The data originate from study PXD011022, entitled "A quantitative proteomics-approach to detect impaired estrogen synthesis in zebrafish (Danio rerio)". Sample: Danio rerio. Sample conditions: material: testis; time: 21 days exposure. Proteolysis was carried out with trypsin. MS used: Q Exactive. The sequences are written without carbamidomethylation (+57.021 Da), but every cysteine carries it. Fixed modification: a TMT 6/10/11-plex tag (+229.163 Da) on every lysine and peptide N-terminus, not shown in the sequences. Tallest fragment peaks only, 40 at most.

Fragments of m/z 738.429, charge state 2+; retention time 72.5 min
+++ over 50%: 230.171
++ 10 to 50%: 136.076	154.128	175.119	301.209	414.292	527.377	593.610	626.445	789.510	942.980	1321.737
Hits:
#1 ALIVYPWTQR - 99%
Elemental formula: C68[13C]4H111N16[15N]O16
Explained intensity: 75%
Protein: Embryonic globin beta e2 (hbbe2, Q7T1B0)
Protein positions: 32-41
Protein's organism: Danio rerio
Precursor neutral mass: 1474.843 Da
Residues the ladder does not order: P6-Q9
Annotation: 136.076 imm(Y), 175.119 y1, 230.171 tag ion, 301.209 b1, 414.292 b2, 527.377 b3, 626.445 b4, 789.510 b5